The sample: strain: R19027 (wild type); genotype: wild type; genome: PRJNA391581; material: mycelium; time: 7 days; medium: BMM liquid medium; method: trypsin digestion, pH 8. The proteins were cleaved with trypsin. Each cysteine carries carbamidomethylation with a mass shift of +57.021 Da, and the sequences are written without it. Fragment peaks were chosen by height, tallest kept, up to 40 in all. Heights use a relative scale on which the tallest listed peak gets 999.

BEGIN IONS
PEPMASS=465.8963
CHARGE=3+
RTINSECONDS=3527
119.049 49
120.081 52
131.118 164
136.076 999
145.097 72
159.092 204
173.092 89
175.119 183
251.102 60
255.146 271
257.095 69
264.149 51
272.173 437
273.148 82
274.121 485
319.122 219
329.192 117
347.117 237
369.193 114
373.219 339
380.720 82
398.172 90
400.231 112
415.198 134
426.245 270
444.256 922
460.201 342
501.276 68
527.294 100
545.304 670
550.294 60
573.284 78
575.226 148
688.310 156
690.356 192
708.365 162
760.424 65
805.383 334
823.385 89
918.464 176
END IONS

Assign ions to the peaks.
136.076: imm. Y, 145.097: TA-CO internal, 159.092: imm. W, 173.092: TA internal, 175.119: y1+, 255.146: y2-NH3+, 264.149: y5-H2O++, 272.173: y2+, 274.121: b2+, 319.122: CW-CO internal, 347.117: CW internal, 373.219: y3+, 415.198: WID internal, 426.245: y4-H2O+, 444.256: y4+, 460.201: b3+, 527.294: y5-H2O+, 545.304: y5+, 573.284: b4+, 575.226: CWID internal, 688.310: b5+, 690.356: y6-H2O+, 708.365: y6+, 805.383: y7-H2O+, 918.464: y8-H2O+

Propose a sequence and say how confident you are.
1. ICWIDYTATPR (confidence 0.99)

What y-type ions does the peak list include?
y1, y2, y3, y4, y5 and y6.

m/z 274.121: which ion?
What appears at m/z 274.121 is b2+, namely the first 2 residues (IC), charge 1+.